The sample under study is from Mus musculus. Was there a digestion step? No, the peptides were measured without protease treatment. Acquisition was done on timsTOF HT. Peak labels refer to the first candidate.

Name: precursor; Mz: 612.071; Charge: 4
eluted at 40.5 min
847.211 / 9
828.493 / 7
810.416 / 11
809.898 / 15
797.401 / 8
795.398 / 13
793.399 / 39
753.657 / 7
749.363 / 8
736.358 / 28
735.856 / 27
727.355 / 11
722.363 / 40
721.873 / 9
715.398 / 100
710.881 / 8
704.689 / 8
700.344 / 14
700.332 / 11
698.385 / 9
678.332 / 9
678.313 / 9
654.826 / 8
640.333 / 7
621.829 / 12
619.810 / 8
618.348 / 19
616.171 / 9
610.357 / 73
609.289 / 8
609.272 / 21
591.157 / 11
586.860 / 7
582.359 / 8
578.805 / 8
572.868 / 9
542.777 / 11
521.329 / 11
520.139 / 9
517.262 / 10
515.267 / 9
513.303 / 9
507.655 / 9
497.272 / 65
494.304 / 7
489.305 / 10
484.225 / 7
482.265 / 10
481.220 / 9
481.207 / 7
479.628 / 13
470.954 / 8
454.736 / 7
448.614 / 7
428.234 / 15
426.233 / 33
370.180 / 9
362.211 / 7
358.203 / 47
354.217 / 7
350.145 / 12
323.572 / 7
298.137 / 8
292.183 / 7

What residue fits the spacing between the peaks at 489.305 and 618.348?
Between the peaks lies a gap of 129.043, matching glutamate (E), for which the residue mass is 129.043.

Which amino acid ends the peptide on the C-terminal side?
Serine, i.e. S.

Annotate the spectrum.
489.31 y5
618.35 y6 +E
715.40 y7 +P
358.20 y7²⁺
828.49 y8 +L
698.39 y18³⁺
481.22 b4
609.27 b5 +Q
722.36 b6 +L
793.40 b7 +A
542.78 b9²⁺ +KY
700.34 b11²⁺ +WE
735.86 b12²⁺ +A
727.36 b12-NH3²⁺
426.23 internal-PEAK
497.27 internal-PEAKA
610.36 internal-PEAKAI
736.36 b12²⁺ iso1

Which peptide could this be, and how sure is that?
HSQQQLAKYWEAFLPEAKAIS [firm, 99%]

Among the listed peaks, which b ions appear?
b4, b5, b6, b7, b9, b11 and b12.